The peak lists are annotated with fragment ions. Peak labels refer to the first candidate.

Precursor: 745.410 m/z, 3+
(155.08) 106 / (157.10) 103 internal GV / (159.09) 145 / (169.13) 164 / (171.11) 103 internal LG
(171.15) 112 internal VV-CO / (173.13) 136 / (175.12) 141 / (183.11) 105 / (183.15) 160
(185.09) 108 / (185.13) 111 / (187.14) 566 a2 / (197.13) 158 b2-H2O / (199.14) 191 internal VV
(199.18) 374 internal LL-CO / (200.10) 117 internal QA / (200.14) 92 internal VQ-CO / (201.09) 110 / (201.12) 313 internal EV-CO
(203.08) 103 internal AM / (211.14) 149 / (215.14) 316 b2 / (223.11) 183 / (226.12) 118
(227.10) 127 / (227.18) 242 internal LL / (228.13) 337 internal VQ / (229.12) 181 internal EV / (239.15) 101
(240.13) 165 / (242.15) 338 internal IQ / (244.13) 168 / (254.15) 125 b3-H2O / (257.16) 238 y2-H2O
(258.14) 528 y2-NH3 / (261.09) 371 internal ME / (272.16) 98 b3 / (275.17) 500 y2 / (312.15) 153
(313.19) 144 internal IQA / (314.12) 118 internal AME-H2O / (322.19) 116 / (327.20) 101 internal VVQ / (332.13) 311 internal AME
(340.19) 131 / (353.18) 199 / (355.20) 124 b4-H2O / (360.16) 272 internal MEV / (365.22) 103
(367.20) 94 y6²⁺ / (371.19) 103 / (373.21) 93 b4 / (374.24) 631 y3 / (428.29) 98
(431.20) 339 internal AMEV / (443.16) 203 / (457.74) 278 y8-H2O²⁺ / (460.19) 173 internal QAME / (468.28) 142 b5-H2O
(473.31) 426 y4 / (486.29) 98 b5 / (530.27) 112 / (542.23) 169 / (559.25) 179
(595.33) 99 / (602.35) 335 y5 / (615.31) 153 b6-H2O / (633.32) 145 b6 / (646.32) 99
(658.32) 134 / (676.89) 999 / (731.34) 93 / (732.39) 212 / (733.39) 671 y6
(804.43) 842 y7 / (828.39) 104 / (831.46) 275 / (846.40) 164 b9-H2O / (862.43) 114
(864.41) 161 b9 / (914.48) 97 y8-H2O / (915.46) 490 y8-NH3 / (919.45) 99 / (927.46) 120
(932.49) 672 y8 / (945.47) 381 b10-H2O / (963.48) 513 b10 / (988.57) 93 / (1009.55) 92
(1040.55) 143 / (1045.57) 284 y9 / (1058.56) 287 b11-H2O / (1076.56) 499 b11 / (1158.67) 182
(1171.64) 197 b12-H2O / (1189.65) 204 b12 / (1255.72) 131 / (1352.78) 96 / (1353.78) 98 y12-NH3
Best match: TLGTLM[+15.9949]SSGVLLIQAMEVVQK
Chance of being right: 99%
Close rivals: none found
Monoisotopic mass: 2233.2062 Da
Matched intensity: 68%
Bonds covered: 16 of 20
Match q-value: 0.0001
Protein's organism: Acetivibrio thermocellus
Observed mass: 2233.208 Da
Residues the ladder does not order: T1-L2, S7-G9, Q20-K21
Probable co-eluting peptide: DKFEIVVPSVSILAEPPVAVVDSVVDKK, 4+, precursor 745.68. Ions: b2 244.13, b6 732.39, b7 831.46, y9 988.57, y11 1158.67, y12 1255.72, y13 1352.78

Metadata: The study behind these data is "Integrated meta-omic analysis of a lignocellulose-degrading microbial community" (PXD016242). Conditions of this sample: organism: SEM1b microbial consortium (Ruminiclostridium thermocellum, Coprothermobacter proteolyticus, Methanothermobacter thermautotrophicus and others); material: cells from culture; medium: spruce cellulose medium; time: 13 h. Cleavage enzyme: trypsin. For these measurements the instrument was Q Exactive and fragmentation was done by HCD.